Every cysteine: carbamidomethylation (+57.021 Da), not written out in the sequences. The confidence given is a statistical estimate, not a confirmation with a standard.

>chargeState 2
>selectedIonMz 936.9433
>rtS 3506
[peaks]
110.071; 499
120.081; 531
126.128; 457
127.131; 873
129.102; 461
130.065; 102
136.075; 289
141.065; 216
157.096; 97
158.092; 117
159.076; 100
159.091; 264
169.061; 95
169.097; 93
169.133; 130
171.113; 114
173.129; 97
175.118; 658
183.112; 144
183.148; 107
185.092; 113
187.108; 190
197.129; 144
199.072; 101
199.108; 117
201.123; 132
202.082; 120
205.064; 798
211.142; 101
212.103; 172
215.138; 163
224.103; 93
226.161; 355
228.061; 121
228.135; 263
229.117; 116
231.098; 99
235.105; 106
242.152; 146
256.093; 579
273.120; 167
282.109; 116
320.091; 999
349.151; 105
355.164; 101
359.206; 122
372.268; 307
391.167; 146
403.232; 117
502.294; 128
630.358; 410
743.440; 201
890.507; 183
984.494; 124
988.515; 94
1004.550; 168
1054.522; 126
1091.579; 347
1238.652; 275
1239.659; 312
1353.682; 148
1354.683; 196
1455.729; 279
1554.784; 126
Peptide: M(ox)GDVTDFSNFLGAVIDR
Conf.: 99%
Alternatives: none
Chemical formula: C81H125N21O28S
Calculated monoisotopic mass: 1871.8724 Da
Error: -0.2 ppm
Explained intensity: 48%
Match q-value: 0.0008
From protein: L-glutamate gamma-semialdehyde dehydrogenase (pruA, A0AA45LBZ5)
Position in protein: 356-372
Precursor neutral mass: 1871.872 Da
Order not fixed by the main ion series: M1-G2, V4-T5, G12-A13, I15-D16
Marked peaks: 120.08 -> imm F, 141.07 -> b2-64, 158.09 -> y1-17, 175.12 -> y1, 205.06 -> b2, 228.14 -> int(GAV), 242.15 -> int(LGA), 256.09 -> b3-64, 273.12 -> y2-17, 320.09 -> b3, 349.15 -> int(FSN), 403.23 -> y3, 502.29 -> y4, 630.36 -> y6, 743.44 -> y7, 890.51 -> y8, 1004.55 -> y9, 1091.58 -> y10, 1238.65 -> y11, 1239.66 -> y11+i, 1353.68 -> y12, 1354.68 -> y12+i

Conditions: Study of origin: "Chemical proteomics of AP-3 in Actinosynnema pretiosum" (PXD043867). Taxon: Actinosynnema pretiosum. The sample: strain: ATCC 31280; material: mycelium cell lysate; genotype: wild type; extract: photoaffinity probe pull-down, streptavidin enrichment; tmt mix: dead-YNE control probe (126) and QG-YNE AP-3 probe (127). Digest: trypsin. Run on Orbitrap Fusion Lumos, fragmented with HCD.